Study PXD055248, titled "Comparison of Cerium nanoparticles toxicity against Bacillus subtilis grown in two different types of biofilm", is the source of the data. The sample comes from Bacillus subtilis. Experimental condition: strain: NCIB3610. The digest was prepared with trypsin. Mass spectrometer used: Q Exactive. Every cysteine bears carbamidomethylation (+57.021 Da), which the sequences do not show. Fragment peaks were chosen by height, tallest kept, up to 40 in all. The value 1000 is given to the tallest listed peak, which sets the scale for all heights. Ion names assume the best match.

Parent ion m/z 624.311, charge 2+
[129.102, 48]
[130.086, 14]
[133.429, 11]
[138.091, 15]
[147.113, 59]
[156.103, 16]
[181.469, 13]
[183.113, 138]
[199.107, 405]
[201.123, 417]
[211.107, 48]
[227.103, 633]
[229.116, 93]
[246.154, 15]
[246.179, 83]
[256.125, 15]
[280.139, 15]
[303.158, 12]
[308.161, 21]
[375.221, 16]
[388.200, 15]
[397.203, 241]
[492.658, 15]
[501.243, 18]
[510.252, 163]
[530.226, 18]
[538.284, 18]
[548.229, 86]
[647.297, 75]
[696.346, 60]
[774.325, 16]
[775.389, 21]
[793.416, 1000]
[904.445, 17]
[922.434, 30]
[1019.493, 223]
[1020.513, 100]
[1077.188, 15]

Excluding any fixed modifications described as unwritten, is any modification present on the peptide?
Negative.

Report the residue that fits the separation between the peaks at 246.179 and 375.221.
The observed gap, 129.042, agrees with the residue mass of glutamate (E), 129.043.

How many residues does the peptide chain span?
Residues: 11.

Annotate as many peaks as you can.
ion	m/z
y7	793.416
a2	201.123
y7++	397.203
y9	1019.493
y9++	510.252
b2	229.116
PGTYE internal	548.229
y2	246.179
PGTYEV internal	647.297
y6	696.346
y1	147.113
y1-H2O	129.102
b2-H2O	211.107
y8	922.434
y7-H2O	775.389
b3-H2O	308.161
y4	538.284
y9-H2O++	501.243
y8-H2O	904.445
y3	375.221
PGT internal	256.125
y7-H2O++	388.200
y1-NH3	130.086

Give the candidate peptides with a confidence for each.
#1 EVPEPGTYEVK, probability 0.99

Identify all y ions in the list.
y1, y2, y3, y4, y6, y7, y8 and y9.